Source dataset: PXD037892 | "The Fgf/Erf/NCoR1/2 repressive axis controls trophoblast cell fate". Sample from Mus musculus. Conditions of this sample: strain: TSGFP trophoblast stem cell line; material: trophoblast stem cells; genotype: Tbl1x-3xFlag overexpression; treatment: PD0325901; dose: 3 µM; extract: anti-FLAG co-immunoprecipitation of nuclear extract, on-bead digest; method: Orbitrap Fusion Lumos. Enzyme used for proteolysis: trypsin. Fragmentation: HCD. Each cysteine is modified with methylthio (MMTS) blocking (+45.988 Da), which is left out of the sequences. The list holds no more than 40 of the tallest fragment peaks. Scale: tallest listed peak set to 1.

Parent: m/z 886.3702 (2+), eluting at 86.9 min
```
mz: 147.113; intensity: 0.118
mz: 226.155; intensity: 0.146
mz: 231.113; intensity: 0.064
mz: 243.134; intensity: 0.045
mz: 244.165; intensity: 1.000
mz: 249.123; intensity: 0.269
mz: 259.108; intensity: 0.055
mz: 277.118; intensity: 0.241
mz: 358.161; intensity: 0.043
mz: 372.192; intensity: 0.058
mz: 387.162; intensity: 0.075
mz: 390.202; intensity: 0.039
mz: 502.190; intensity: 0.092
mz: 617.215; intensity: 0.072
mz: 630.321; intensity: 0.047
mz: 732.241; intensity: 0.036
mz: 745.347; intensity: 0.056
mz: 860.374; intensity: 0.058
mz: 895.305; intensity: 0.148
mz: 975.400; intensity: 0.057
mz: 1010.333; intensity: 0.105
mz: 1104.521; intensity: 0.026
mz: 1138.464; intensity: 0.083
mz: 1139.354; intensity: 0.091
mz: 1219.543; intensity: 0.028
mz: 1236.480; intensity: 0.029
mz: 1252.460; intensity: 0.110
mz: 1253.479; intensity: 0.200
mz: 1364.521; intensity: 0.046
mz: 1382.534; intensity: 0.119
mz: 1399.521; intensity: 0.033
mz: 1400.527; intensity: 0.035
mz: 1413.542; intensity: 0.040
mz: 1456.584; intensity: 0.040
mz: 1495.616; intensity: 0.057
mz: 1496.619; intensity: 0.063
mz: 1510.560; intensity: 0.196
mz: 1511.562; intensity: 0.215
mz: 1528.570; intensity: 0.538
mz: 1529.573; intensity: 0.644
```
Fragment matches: 244.165 = y2, 1529.573 = b12 13C, 1528.570 = b12, 249.123 = a2, 277.118 = b2, 1511.562 = b12-H2O 13C, 1510.560 = b12-H2O, 226.155 = y2-H2O, 1382.534 = y11, 147.113 = y1, 502.190 = internal DDDR, 1138.464 = y9, 387.162 = internal DDR, 1496.619 = y12 13C, 860.374 = y7, 372.192 = b3-H2O, 1495.616 = y12, 975.400 = y8, 745.347 = y6, 259.108 = b2-H2O, 630.321 = y5, 1364.521 = y11-H2O, 243.134 = internal LE, 358.161 = internal LED, 1413.542 = b11, 390.202 = b3
Likeliest peptide: EFLEDYDDDRDDPK
Reliability: 99%
Close rivals: none in contention
Mods: none
Chemical formula: C75H106N18O32
Theoretical neutral mass: 1770.7221 Da
Precursor error: +2.1 ppm
Share of listed intensity explained: 81%
Cleavages seen: 10 of 13
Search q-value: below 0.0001
Taxon: Mus musculus
Measured neutral mass: 1770.726 Da
Order not shown by the fragments: E1-F2, E4-D5, R10-D11